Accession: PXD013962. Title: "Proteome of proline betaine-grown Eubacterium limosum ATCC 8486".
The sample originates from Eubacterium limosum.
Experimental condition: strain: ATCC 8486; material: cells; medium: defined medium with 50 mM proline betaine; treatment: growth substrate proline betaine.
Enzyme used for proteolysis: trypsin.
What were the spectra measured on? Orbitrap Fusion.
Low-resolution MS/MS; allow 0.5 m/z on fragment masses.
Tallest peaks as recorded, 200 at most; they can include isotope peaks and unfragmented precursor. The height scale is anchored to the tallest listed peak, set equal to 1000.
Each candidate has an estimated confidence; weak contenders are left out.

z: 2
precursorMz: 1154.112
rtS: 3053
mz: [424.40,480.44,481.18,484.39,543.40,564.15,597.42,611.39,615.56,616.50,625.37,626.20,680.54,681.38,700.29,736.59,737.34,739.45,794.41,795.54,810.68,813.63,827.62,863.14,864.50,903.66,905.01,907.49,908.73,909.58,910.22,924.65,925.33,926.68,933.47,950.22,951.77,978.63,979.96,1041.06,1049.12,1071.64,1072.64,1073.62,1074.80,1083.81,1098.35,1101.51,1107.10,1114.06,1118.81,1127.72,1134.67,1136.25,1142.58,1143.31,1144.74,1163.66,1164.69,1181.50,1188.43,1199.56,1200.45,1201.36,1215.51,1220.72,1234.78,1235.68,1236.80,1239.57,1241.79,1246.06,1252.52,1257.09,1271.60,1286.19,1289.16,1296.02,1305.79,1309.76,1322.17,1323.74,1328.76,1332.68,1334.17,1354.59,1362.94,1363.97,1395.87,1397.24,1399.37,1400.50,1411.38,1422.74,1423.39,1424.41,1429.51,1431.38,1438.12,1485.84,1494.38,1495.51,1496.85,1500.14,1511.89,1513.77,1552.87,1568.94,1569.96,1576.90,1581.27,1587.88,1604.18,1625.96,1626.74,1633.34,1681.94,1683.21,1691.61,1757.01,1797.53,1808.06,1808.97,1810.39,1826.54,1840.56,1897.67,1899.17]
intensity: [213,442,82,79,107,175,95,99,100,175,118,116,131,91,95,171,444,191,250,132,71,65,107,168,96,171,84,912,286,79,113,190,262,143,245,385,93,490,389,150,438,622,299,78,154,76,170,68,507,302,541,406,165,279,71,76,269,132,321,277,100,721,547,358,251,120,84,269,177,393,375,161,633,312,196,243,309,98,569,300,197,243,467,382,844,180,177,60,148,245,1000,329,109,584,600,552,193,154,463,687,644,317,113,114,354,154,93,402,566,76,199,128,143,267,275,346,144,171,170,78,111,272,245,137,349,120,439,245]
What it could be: {"IGIAAQALGLAQ[Deamidated]GAFDETVAYVK": "75%", "IGIAAQALGLAQGAFDETVAYVK as its M+1 isotope": "15%"}
Source protein: Acyl-CoA dehydrogenase (B2M23_01180, A0AAC9W1U1)
Position in protein: 244-266
Protein's organism: Eubacterium limosum
Neutral mass: 2306.209 Da
Labelled peaks (top candidate): 1199.56 = y11, 1071.64 = y9, 1569.96 = y15, 1200.45 = y11 M+1, 1328.76 = y12, 480.44 = y4, 1072.64 = y9 M+1, 1899.17 = b20, 924.65 = y8, 680.54 = y6, 625.37 = b7, 597.42 = a7, 1552.87 = y15-NH3, 1142.58 = y10